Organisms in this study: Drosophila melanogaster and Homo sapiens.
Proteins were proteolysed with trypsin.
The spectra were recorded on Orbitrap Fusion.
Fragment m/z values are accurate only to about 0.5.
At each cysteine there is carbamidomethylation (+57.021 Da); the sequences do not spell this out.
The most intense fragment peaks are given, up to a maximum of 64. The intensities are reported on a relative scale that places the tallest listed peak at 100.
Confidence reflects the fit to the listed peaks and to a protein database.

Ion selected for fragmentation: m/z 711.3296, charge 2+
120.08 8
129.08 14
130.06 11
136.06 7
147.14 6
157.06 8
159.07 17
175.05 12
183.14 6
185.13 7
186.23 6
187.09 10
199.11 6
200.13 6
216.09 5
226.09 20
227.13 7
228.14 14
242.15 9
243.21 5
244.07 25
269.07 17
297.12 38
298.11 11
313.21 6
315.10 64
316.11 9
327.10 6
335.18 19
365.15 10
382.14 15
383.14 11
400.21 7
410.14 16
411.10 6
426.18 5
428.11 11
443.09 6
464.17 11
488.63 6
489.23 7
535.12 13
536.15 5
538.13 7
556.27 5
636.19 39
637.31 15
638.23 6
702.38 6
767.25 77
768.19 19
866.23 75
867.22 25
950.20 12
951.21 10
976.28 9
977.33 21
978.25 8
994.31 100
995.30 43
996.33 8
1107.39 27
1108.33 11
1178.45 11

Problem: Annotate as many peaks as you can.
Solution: 175.05 y1 +R; 335.18 y2 +C; 464.17 y3 +E; 535.12 y4 +A; 636.19 y5 +T; 767.25 y6 +M; 866.23 y7 +V; 994.31 y8 +Q; 1107.39 y9 +I; 1178.45 y10 +A; 244.07 b2 +EN; 315.10 b3 +A; 428.11 b4 +I; 556.27 b5 +Q; 157.06 y1-18; 976.28 y8-18; 977.33 y8-17; 488.63 y8-18^2; 226.09 b2-18; 297.12 b3-18; 410.14 b4-18; 538.13 b5-18; 216.09 a2; 400.21 a4; 702.38 p-18^2; 536.15 y4 13C; 637.31 y5 13C; 768.19 y6 13C; 867.22 y7 13C; 978.25 y8-17 13C; 995.30 y8 13C; 1108.33 y9 13C

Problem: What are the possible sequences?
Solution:
1. ENAIQVMTAECR	99%

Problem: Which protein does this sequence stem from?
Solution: Factor interacting with poly(A) polymerase 1 (Fip1, Q9VN31, Drosophila melanogaster), residues 359 to 370.

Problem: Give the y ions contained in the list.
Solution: y1, y2, y3, y4, y5, y6, y7, y8, y9 and y10.

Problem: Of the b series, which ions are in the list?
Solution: b2, b3, b4 and b5.